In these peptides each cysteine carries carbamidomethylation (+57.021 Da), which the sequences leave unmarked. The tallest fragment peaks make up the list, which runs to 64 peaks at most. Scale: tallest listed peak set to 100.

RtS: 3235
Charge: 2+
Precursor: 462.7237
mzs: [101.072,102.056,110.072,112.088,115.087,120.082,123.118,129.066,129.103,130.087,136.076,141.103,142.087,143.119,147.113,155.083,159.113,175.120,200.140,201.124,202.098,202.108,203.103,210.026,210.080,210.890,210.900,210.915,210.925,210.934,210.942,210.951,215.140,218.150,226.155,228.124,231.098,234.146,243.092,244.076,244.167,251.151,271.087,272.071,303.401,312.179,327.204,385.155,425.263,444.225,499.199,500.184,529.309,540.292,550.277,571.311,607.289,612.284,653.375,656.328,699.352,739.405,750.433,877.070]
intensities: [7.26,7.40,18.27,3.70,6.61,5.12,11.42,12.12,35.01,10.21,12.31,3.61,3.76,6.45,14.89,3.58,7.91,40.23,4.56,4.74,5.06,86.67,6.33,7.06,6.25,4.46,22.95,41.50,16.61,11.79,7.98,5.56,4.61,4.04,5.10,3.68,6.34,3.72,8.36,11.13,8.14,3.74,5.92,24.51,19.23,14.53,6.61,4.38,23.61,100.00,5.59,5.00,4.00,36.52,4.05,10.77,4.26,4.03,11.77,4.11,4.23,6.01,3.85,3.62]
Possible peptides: {"[-17.0265]-QCIDLHR": "99%"}
Formula: C38H61N13O12S | Error: +4.9 ppm | Explained intensity: 25% | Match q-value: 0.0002 | Taxon: Drosophila melanogaster | Precursor neutral mass: 923.433 Da
Interpreted peaks:
imm(Q): 101.072
imm(H): 110.072
imm(R-NH3): 112.088
y1: 175.120
a2: 244.076
b2: 272.071
y2: 312.179
b3: 385.155
y3: 425.263
b4: 500.184
y4: 540.292
y5: 653.375

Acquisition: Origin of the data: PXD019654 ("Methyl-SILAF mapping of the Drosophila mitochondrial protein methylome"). Taxon: Drosophila melanogaster. Digestion enzyme: trypsin. Tandem mass spectra were obtained by HCD.